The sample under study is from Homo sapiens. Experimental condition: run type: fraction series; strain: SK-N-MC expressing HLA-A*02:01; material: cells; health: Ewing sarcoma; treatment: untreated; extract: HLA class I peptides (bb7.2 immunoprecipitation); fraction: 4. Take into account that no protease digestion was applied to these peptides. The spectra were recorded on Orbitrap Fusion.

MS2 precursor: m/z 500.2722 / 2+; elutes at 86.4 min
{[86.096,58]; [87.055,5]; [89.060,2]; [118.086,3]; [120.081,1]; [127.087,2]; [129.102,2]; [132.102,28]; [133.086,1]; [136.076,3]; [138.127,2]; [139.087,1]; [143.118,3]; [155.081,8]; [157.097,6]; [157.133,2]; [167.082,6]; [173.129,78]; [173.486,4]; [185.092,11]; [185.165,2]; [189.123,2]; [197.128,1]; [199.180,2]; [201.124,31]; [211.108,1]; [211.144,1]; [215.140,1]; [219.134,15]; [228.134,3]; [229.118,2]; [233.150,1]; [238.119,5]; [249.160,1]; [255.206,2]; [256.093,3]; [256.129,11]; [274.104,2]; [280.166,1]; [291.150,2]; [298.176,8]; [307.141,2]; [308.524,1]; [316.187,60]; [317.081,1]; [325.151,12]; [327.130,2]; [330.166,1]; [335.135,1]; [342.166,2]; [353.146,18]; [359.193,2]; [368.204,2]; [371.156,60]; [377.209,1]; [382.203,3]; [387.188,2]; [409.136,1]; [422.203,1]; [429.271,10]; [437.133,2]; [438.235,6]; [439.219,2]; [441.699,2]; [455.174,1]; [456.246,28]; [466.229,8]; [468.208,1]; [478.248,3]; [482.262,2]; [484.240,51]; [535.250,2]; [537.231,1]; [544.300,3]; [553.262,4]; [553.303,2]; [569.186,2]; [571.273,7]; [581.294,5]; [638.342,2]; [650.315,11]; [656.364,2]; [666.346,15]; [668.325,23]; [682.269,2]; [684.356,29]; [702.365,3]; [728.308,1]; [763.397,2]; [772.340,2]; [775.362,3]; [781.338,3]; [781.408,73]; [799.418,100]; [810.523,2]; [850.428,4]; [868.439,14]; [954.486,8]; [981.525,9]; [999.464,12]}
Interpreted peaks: {"L/I immonium": 86.096, "PG-CO internal": 127.087, "y1+": 132.102, "PG internal": 155.081, "PS-CO internal": 157.097, "PS-H2O internal": 167.082, "a2+": 173.129, "PS internal": 185.092, "b2+": 201.124, "LP internal": 211.144, "y2+": 219.134, "DL internal": 229.118, "PGT-H2O internal": 238.119, "GTD-H2O internal": 256.093, "PGT internal": 256.129, "GTD internal": 274.104, "b3-H2O+": 280.166, "b3+": 298.176, "y3+": 316.187, "TDL internal": 330.166, "PGTD internal": 371.156, "GTDL internal": 387.188, "y4+": 429.271, "b5-H2O+": 438.235, "b5+": 456.246, "PGTDL internal": 484.240, "y5+": 544.300, "b6-H2O+": 553.262, "b6+": 571.273, "PGTDLP internal": 581.294, "a7+": 656.364, "b7-H2O+": 666.346, "b7+": 684.356, "y7+": 702.365, "b8-H2O+": 763.397, "b8+": 781.408, "y8+": 799.418, "b9-H2O+": 850.428, "b9+": 868.439}
Top hit: SLPGTDLPSL
Confidence: confident
Modified residues: none
Calculated monoisotopic mass: 998.5284 Da
Precursor mass error: +1.4 ppm
Share of listed intensity explained: 79%
Precursor neutral mass: 998.530 Da
Order not fixed by the main ion series: S1-L2, G4-T5